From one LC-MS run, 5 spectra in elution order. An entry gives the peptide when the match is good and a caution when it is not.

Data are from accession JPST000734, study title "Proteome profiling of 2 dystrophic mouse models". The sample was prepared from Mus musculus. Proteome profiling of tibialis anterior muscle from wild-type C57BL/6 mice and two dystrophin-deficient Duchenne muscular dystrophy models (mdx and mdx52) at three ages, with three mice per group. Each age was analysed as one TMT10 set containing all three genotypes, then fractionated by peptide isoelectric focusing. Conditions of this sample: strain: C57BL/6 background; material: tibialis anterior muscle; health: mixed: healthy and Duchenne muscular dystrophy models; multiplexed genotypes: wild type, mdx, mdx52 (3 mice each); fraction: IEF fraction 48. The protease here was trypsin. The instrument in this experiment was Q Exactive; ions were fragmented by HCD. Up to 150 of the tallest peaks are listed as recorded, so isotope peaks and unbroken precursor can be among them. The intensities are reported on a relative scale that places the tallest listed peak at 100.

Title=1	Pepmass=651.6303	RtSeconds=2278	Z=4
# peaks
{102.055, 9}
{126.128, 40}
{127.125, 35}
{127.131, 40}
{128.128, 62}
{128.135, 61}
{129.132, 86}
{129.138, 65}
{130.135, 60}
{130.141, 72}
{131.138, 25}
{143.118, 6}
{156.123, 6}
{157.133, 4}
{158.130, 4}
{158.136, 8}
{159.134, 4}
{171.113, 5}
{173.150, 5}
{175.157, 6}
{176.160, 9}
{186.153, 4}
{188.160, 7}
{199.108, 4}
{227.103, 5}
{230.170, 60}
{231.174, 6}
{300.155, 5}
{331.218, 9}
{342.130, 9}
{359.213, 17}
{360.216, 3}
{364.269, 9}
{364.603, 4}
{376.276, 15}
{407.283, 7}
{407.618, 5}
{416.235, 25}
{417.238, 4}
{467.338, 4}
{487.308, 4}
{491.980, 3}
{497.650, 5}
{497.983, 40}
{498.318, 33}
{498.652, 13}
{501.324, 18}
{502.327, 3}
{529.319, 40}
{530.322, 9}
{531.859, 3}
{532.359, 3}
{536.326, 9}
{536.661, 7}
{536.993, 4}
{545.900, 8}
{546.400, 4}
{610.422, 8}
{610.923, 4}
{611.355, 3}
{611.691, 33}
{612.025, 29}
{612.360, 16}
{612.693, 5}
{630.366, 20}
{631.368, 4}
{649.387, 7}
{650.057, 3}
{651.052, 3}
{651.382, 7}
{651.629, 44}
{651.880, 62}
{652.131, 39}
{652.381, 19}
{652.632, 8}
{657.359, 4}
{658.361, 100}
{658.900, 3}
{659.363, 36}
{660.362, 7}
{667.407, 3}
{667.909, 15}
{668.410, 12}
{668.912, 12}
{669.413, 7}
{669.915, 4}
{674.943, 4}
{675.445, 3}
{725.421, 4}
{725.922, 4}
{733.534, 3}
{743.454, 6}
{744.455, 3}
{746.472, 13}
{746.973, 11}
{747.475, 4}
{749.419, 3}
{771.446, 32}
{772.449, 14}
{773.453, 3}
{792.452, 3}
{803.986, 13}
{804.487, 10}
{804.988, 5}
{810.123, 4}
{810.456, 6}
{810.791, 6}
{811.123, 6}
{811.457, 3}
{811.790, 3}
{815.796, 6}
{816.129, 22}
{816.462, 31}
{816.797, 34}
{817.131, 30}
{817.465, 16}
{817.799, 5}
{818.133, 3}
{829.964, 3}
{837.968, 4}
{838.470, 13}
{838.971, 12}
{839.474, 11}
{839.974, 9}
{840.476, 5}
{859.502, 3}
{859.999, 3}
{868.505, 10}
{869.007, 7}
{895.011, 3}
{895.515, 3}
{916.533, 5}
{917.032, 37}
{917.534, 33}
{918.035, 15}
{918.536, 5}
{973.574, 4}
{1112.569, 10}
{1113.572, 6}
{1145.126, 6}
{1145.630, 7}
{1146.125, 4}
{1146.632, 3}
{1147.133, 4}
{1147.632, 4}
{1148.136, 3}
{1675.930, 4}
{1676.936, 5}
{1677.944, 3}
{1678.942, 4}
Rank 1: [+229.1629]-EGLELPEDE[+14.0157]EEK[+229.1629]K[+229.1629]K[+229.1629]
Estimated confidence: medium, 80%
Next best: [+229.1629]-EGLELPEDEE[+14.0157]EK[+229.1629]K[+229.1629]K[+229.1629] - very low, 10%
Interpreted peaks, assuming the first: 376.276 y1+ +K[+229.1629]; 733.534 y2+ +K[+229.1629]; 545.900 y3++ +K[+229.1629]; 364.269 y3+++; 610.422 y4++ +E; 407.283 y4+++; 674.943 y5++ +E; 746.472 y6++ +E[+14.0157]; 497.983 y6+++; 803.986 y7++ +D; 536.326 y7+++; 917.032 y9++ +PE; 611.691 y9+++; 973.574 y10++ +L; 649.387 y10+++; 359.213 b1+ +[+229.1629]-E; 416.235 b2+ +G; 529.319 b3+ +L; 658.361 b4+ +E; 771.446 b5+ +L; 868.505 b6+ +P; 1112.569 b8+ +ED; 859.502 y8-H2O++; 331.218 a1+; 501.324 a3+; 630.366 a4+; 743.454 a5+; 651.629 prec++++; 143.118 internal GL-CO; 171.113 internal GL; 199.108 internal PE-CO; 227.103 internal PE; 300.155 internal GLE; 342.130 internal PED; 487.308 internal EK[+229.1629]; 102.055 Imm-E; 230.170 whole tag; 126.128 reporter; 127.125 reporter; 127.131 reporter; 128.128 reporter; 128.135 reporter; 129.132 reporter; 129.138 reporter; 130.135 reporter; 130.141 reporter; 131.138 reporter; 231.174 whole tag M+1; 360.216 b1+ M+1; 364.603 y3+++ M+1; 407.618 y4+++ M+1; 417.238 b2+ M+1; 498.318 y6+++ M+1; 498.652 y6+++ M+2; 502.327 a3+ M+1; 530.322 b3+ M+1; 536.661 y7+++ M+1; 536.993 y7+++ M+2; 546.400 y3++ M+1; 610.923 y4++ M+1; 612.025 y9+++ M+1; 612.360 y9+++ M+2; 612.693 y9+++ M+3; 631.368 a4+ M+1; 651.880 prec++++ M+1; 652.131 prec++++ M+2; 652.381 prec++++ M+3; 659.363 b4+ M+1; 660.362 b4+ M+2; 675.445 y5++ M+1; 744.455 a5+ M+1; 746.973 y6++ M+1; 747.475 y6++ M+2; 772.449 b5+ M+1; 773.453 b5+ M+2; 804.487 y7++ M+1; 804.988 y7++ M+2; 859.999 y8-H2O++ M+1; 917.534 y9++ M+1; 918.035 y9++ M+2; 918.536 y9++ M+3; 1113.572 b8+ M+1

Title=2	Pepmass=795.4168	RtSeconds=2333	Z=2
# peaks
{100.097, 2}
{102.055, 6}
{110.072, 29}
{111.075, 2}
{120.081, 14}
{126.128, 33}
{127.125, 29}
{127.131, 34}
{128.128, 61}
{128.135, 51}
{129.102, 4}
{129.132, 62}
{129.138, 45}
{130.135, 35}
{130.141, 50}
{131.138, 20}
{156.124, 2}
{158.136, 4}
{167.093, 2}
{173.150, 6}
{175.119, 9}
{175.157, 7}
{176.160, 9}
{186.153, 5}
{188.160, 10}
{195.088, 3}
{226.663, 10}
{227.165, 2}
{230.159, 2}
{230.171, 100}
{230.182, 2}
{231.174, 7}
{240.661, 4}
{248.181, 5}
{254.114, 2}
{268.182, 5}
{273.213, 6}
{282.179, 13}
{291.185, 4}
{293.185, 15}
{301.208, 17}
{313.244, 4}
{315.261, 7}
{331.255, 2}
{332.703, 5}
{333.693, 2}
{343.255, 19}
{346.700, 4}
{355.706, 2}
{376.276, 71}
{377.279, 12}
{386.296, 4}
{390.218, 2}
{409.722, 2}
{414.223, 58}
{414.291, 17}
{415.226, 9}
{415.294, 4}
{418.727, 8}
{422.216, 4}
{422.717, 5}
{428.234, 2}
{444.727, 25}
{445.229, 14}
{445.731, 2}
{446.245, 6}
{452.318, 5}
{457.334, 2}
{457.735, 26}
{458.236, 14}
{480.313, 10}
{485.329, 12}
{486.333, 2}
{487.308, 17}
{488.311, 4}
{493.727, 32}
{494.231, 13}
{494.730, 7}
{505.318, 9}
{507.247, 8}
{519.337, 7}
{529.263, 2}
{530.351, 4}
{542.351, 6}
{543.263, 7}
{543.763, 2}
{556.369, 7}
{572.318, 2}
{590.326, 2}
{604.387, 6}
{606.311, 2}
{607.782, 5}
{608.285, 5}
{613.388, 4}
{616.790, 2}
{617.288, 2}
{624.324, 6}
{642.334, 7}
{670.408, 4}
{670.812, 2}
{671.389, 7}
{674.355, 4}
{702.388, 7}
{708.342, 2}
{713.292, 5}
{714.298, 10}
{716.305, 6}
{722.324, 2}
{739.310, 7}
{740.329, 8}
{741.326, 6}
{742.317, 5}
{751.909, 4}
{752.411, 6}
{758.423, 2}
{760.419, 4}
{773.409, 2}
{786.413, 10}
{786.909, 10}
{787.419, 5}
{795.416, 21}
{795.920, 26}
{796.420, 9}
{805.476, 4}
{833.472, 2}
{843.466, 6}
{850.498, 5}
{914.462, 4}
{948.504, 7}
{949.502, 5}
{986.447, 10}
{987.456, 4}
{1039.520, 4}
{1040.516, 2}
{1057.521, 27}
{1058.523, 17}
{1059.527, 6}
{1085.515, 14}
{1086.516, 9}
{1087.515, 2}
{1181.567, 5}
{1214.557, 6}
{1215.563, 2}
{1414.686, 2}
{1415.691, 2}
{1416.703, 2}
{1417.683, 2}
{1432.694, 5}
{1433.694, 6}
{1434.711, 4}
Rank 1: [+229.1629]-ALAAGGYDVEK[+229.1629] + a calcium ion in place of two protons (+37.947 Da) (site open)
Estimated confidence: fairly high, 90%
Interpreted peaks: 376.276 y1+ +K[+229.1629]; 505.318 y2+ +E; 604.387 y3+ +V; 301.208 b1+ +[+229.1629]-A; 414.291 b2+ +L; 485.329 b3+ +A; 556.369 b4+ +A; 613.388 b5+ +G; 670.408 b6+ +G; 833.472 b7+ +Y; 986.447 b8+ +D[+37.9469]; 1085.515 b9+ +V; 1214.557 b10+ +E; 487.308 y2-H2O+; 740.329 y4-NH3+; 273.213 a1+; 386.296 a2+; 457.334 a3+; 805.476 a7+; 1057.521 a9+; 786.413 prec-H2O++; 795.416 prec++; 102.055 Imm-E; 230.171 whole tag; 126.128 reporter; 127.125 reporter; 127.131 reporter; 128.128 reporter; 128.135 reporter; 129.132 reporter; 129.138 reporter; 130.135 reporter; 130.141 reporter; 131.138 reporter; 231.174 whole tag M+1; 377.279 y1+ M+1; 415.294 b2+ M+1; 486.333 b3+ M+1; 488.311 y2-H2O+ M+1; 741.326 y4-NH3+ M+1; 786.909 prec-H2O++ M+1; 795.920 prec++ M+1; 796.420 prec++ M+2; 987.456 b8+ M+1; 1058.523 a9+ M+1; 1059.527 a9+ M+2; 1086.516 b9+ M+1; 1087.515 b9+ M+2; 1215.563 b10+ M+1

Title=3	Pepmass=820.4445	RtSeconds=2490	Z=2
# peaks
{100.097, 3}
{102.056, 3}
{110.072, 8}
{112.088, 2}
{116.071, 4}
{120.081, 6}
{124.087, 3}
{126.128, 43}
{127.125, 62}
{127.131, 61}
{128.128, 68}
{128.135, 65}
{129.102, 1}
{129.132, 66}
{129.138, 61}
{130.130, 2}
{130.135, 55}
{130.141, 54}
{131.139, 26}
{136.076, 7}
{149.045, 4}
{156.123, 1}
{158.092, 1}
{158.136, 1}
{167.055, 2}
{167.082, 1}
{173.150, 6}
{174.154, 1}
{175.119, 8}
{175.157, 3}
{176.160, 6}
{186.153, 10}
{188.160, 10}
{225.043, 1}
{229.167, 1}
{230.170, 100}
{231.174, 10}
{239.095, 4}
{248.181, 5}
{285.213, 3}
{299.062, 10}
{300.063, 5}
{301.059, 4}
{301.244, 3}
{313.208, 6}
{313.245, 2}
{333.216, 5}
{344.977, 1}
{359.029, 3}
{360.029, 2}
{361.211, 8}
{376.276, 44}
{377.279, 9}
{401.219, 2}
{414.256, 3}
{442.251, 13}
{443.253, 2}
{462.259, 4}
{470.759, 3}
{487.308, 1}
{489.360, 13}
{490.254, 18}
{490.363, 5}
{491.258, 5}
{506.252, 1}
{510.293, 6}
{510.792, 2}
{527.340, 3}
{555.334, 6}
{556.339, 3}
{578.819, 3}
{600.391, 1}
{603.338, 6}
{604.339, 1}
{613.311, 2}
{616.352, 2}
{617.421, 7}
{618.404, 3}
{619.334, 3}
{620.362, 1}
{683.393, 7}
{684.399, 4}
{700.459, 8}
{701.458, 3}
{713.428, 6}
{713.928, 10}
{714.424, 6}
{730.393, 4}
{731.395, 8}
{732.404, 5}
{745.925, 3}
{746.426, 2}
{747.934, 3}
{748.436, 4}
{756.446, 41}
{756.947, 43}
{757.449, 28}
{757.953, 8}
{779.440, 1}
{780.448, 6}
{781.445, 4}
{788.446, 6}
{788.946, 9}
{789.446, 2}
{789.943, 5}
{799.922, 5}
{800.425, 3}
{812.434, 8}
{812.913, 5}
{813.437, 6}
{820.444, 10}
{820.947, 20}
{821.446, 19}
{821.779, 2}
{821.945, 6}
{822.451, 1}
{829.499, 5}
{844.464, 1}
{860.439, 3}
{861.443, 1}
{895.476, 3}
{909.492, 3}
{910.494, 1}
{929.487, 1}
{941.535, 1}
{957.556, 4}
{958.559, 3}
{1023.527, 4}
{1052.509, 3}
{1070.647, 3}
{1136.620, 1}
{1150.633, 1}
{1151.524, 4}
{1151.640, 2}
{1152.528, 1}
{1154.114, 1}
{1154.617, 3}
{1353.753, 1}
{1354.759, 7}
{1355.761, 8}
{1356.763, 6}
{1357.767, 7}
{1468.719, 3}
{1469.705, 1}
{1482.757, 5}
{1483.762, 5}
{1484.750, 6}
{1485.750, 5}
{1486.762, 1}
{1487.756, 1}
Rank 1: [+229.1629]-MELQEM[+31.9898]QLK[+229.1629]
Estimated confidence: fairly high, 90%
Modifications: a TMT 6/10/11-plex tag on the N-terminus, dioxidation on M6 and a TMT 6/10/11-plex tag on K9
Precursor mass error: +1.1 ppm
From protein: Tropomyosin beta chain (Tpm2, P58774)
Interpreted peaks: 376.276 y1+ +K[+229.1629]; 489.360 y2+ +L; 617.421 y3+ +Q; 780.448 y4+ +M[+31.9898]; 909.492 y5+ +E; 1150.633 y7+ +LQ; 361.211 b1+ +[+229.1629]-M; 490.254 b2+ +E; 603.338 b3+ +L; 731.395 b4+ +Q; 860.439 b5+ +E; 1151.524 b7+ +M[+31.9898]Q; 600.391 y3-NH3+; 333.216 a1+; 462.259 a2+; 820.444 prec++; 102.056 Imm-E; 230.170 whole tag; 126.128 reporter; 127.125 reporter; 127.131 reporter; 128.128 reporter; 128.135 reporter; 129.132 reporter; 129.138 reporter; 130.130 reporter; 130.135 reporter; 130.141 reporter; 131.139 reporter; 231.174 whole tag M+1; 377.279 y1+ M+1; 490.363 y2+ M+1; 491.258 b2+ M+1; 604.339 b3+ M+1; 732.404 b4+ M+1; 781.445 y4+ M+1; 861.443 b5+ M+1; 910.494 y5+ M+1; 1151.640 y7+ M+1; 1152.528 b7+ M+1

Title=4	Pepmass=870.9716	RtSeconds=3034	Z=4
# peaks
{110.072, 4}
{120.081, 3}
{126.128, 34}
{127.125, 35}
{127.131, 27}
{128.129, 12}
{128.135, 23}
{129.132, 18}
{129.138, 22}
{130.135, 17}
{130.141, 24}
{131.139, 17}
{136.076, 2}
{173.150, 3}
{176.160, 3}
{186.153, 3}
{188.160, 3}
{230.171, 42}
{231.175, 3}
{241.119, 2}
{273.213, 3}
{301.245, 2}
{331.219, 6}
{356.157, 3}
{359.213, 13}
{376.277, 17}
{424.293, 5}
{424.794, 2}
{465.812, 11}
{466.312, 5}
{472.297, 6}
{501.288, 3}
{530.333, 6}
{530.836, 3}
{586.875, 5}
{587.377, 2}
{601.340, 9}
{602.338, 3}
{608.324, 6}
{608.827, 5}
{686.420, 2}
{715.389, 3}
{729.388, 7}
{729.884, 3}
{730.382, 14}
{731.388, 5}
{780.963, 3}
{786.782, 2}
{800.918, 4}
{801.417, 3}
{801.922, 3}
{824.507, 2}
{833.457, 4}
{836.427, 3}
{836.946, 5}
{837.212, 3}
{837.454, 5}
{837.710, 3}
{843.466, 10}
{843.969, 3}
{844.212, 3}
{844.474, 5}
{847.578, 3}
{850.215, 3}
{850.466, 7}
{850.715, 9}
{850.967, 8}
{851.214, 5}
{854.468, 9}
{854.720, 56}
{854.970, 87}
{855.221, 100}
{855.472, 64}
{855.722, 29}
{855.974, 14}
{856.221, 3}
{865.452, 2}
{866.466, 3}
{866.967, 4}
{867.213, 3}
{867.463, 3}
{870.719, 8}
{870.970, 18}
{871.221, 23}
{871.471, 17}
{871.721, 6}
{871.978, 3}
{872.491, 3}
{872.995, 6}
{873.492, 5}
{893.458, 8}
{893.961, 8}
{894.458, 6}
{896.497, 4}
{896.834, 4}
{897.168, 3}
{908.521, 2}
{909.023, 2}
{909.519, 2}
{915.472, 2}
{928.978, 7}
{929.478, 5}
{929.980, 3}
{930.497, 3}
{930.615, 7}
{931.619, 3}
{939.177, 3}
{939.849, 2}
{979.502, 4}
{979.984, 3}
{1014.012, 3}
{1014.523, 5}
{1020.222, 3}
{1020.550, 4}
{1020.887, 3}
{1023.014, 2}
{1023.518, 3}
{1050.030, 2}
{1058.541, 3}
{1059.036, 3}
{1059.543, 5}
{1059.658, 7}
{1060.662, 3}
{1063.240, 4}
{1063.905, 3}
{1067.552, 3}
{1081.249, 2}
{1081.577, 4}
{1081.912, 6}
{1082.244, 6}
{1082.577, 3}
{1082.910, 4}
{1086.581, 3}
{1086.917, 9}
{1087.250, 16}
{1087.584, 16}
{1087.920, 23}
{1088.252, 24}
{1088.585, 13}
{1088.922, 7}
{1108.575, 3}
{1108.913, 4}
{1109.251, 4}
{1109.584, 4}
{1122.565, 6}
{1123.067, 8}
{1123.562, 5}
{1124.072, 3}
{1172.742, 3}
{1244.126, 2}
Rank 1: [+229.1629]-ELEEISERLEEASGATSAQIEMNK[+229.1629]K[+229.1629] with an M+1 precursor
Estimated confidence: high, 98%
Modifications: a TMT 6/10/11-plex tag on the N-terminus, a TMT 6/10/11-plex tag on K24 and a TMT 6/10/11-plex tag on K25
From protein: Myosin, heavy polypeptide 13, skeletal muscle (Myh13, B1AR69)
Interpreted peaks: 376.277 y1+ +K[+229.1629]; 847.578 y3+ +NK[+229.1629]; 424.293 y3++; 359.213 b1+ +[+229.1629]-E; 472.297 b2+ +L; 601.340 b3+ +E; 730.382 b4+ +E; 843.466 b5+ +I; 930.497 b6+ +S; 1059.543 b7+ +E; 608.324 b8++ +R; 729.388 b10++ +LE; 331.219 a1+; 866.466 prec-NH3++++; 870.719 prec++++; 230.171 whole tag; 126.128 reporter; 127.125 reporter; 127.131 reporter; 128.129 reporter; 128.135 reporter; 129.132 reporter; 129.138 reporter; 130.135 reporter; 130.141 reporter; 131.139 reporter; 231.175 whole tag M+1; 424.794 y3++ M+1; 602.338 b3+ M+1; 608.827 b8++ M+1; 729.884 b10++ M+1; 731.388 b4+ M+1; 844.474 b5+ M+1; 870.970 prec++++ M+1; 871.221 prec++++ M+2; 871.471 prec++++ M+3

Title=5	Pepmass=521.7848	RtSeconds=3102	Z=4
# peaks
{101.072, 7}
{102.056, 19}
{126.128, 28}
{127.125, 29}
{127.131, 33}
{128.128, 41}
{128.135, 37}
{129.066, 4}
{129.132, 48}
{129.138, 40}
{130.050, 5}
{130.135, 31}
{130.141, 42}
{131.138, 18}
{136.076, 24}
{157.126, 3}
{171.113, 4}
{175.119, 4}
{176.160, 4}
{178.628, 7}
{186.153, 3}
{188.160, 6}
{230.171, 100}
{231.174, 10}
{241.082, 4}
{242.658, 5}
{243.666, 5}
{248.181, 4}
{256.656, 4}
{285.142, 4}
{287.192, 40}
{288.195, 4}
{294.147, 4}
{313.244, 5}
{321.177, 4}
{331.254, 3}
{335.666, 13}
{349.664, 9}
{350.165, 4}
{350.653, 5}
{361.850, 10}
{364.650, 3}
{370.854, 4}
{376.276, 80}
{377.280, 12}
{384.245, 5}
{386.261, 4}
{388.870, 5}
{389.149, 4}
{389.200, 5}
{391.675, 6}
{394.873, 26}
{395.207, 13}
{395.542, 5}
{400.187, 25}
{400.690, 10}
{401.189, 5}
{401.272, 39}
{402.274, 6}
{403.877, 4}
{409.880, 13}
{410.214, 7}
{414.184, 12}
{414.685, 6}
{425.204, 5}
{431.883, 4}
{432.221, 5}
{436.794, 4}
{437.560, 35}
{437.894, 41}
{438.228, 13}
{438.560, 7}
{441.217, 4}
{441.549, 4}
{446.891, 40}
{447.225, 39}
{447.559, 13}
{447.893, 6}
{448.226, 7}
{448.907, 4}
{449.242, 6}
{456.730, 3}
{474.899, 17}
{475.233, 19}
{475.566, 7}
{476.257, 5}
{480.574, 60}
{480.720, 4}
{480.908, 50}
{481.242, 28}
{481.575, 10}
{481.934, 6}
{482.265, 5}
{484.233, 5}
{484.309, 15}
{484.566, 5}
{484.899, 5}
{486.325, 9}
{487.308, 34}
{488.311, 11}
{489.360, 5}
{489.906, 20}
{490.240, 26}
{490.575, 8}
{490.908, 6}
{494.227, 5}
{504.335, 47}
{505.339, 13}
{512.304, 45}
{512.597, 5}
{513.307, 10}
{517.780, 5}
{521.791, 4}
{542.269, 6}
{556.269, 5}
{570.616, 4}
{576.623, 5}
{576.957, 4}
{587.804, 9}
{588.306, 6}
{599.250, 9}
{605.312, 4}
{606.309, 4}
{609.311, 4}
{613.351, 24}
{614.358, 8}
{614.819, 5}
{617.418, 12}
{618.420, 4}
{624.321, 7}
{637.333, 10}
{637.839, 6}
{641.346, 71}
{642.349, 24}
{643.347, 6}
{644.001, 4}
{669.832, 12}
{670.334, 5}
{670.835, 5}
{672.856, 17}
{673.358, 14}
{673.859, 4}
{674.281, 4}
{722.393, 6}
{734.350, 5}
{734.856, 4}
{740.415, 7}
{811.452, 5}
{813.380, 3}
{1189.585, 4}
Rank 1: [+229.1629]-GPQEVAVYVQEIQK[+229.1629] plus a calcium ion in place of two protons (+37.947 Da), site not determined
Estimated confidence: fairly high, 90%
From protein: Early endosome antigen 1 (Eea1, Q8BL66)
Interpreted peaks: 376.276 y1+ +K[+229.1629]; 504.335 y2+ +Q; 617.418 y3+ +I; 587.804 y7++; 637.333 y8++ +V; 672.856 y9++ +A; 722.393 y10++ +V; 287.192 b1+ +[+229.1629]-G; 384.245 b2+ +P; 512.304 b3+ +Q; 641.346 b4+ +E; 740.415 b5+ +V; 811.452 b6+ +A; 486.325 y2-H2O+; 487.308 y2-NH3+; 624.321 b4-NH3+; 484.309 a3+; 613.351 a4+; 101.072 Imm-Q; 102.056 Imm-E; 136.076 Imm-Y; 230.171 whole tag; 126.128 reporter; 127.125 reporter; 127.131 reporter; 128.128 reporter; 128.135 reporter; 129.132 reporter; 129.138 reporter; 130.135 reporter; 130.141 reporter; 131.138 reporter; 231.174 whole tag M+1; 288.195 b1+ M+1; 377.280 y1+ M+1; 488.311 y2-NH3+ M+1; 505.339 y2+ M+1; 513.307 b3+ M+1; 588.306 y7++ M+1; 614.358 a4+ M+1; 618.420 y3+ M+1; 637.839 y8++ M+1; 642.349 b4+ M+1; 643.347 b4+ M+2; 673.358 y9++ M+1; 673.859 y9++ M+2